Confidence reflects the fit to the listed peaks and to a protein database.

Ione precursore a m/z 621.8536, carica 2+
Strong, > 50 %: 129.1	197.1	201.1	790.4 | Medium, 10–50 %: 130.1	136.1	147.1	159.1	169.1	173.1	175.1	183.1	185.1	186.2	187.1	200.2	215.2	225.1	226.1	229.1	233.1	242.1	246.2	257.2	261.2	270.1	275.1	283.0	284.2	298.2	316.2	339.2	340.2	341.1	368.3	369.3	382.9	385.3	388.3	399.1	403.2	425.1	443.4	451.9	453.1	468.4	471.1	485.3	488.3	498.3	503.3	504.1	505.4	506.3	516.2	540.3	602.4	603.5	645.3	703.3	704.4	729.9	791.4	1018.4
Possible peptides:
1. (-nh3)-QIDLSTVDLKK - near certain, 99%
Formula: C55H95N13O19; Theoretical neutral mass: 1241.6867 Da; Error: +4.8 ppm; Matched intensity: 46%; Protein match: Mesencephalic astrocyte-derived neurotrophic factor (Manf, P0C5H9); Taxon: Rattus norvegicus; Residues the ladder does not order: Q1-I2
Marked peaks:
mz,ion
147.1,y1
275.1,y2
388.3,y3
503.3,y4
602.4,y5
703.3,y6
790.4,y7
225.1,b2
340.2,b3
453.1,b4
540.3,b5
129.1,y1-H2O
257.2,y2-H2O
485.3,y4-H2O
197.1,a2
425.1,a4
704.4,y6 13C
791.4,y7 13C

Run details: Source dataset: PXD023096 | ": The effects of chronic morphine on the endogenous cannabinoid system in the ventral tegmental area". The sample was taken from Rattus norvegicus. Experimental condition: strain: Sprague Dawley; material: ventral tegmental area tissue; extract: RIPA lysate, SDS-PAGE in-gel trypsin digest. Instrument for these spectra: Orbitrap Fusion Lumos. MS2 resolution: low (0.5 m/z tolerance).